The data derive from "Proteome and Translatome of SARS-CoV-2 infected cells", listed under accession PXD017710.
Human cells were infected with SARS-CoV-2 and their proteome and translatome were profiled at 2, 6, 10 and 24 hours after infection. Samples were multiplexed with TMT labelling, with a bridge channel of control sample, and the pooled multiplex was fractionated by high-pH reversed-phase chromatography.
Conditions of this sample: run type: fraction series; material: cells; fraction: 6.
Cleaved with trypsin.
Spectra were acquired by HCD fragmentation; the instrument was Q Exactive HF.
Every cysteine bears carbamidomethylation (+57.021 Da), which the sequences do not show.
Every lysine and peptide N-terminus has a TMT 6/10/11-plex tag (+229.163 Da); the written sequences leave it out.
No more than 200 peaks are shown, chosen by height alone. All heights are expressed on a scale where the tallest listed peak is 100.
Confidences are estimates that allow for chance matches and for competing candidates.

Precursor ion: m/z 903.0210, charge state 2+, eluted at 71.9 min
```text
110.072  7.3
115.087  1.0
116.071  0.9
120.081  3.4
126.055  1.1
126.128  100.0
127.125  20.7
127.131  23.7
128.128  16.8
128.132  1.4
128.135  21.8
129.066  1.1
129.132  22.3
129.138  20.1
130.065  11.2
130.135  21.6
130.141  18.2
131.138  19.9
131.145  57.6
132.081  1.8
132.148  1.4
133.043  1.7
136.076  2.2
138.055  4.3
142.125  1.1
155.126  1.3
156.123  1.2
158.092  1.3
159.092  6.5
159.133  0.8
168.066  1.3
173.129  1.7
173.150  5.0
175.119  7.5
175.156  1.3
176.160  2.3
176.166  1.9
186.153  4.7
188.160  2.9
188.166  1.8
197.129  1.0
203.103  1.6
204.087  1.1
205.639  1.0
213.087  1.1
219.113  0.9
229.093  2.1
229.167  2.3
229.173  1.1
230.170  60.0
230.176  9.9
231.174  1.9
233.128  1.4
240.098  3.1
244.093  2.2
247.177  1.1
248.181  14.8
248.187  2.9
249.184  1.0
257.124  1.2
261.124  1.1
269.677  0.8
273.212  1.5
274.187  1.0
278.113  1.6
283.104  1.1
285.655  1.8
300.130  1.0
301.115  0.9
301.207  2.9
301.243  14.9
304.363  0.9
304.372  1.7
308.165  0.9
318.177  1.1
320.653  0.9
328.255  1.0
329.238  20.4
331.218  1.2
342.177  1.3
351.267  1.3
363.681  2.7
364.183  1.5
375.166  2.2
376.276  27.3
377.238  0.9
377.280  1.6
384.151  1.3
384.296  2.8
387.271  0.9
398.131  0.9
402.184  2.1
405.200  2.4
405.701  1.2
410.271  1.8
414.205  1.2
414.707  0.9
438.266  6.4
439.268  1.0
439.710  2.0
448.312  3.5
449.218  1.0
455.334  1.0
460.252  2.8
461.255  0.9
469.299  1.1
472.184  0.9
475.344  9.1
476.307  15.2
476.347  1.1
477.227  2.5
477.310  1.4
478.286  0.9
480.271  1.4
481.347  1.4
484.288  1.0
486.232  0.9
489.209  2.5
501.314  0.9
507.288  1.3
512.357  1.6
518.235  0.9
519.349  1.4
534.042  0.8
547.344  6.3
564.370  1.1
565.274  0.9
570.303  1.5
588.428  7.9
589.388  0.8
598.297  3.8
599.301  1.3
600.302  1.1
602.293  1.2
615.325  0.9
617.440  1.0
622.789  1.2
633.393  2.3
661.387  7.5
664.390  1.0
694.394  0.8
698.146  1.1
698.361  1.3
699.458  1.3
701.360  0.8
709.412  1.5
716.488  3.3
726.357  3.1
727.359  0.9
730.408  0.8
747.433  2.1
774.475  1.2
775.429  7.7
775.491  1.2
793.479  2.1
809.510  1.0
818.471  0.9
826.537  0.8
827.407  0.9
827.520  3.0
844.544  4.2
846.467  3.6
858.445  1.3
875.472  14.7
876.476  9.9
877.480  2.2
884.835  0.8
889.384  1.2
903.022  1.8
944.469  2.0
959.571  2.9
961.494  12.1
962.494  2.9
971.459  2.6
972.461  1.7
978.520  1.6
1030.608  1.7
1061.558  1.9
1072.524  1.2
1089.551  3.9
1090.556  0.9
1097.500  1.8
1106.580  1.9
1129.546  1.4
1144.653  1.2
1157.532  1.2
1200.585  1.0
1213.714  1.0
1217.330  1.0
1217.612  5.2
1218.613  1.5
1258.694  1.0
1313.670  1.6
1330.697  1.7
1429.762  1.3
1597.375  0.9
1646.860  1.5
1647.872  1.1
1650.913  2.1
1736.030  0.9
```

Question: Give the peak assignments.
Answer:
Imm-F	120.081
reporter ion	126.128
reporter ion	127.125
reporter ion	127.131
reporter ion	128.128
reporter ion	128.132
reporter ion	128.135
reporter ion	129.132
reporter ion	129.138
reporter ion	130.135
reporter ion	130.141
reporter ion	131.138
reporter ion	131.145
reporter ion iso1	132.148
internal FA	219.113
internal NN	229.093
intact tag	230.170
intact tag iso1	231.174
internal DQ	244.093
internal QQ	257.124
internal ANN	300.130
internal NAD	301.115
a1	301.243
b1	329.238
y1	376.276
y1 iso1	377.280
a2	448.312
y2	475.344
b2	476.307
y2 iso1	476.347
b2 iso1	477.310
a3	519.349
b3	547.344
y3	588.428
a4	633.393
b4	661.387
y4-NH3	699.458
y4	716.488
a5	747.433
b5	775.429
a6	818.471
y5-NH3	827.520
y5	844.544
b6	846.467
precursor++	903.022
b7-NH3	944.469
y6	959.571
b7	961.494
b7 iso1	962.494
y7	1030.608
a8	1061.558
b8-NH3	1072.524
b8	1089.551
b8 iso1	1090.556
y8	1144.653
b9-NH3	1200.585
b9	1217.612
b9 iso1	1218.613
y9	1258.694
b10-NH3	1313.670
b10	1330.697
b11	1429.762

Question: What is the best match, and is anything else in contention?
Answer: VFANNADQQLVK
Probability: 99%

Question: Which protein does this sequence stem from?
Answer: PCI domain-containing protein 2 (PCID2, Q5JVF3), residues 117 to 128.

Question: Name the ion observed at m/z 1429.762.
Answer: The annotation at m/z 1429.762 is b11, which stands for the first 11 residues (VFANNADQQLV), charge 1+.

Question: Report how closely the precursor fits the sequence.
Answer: Compared with the calculated m/z (903.0197), the error amounts to +1.4 ppm.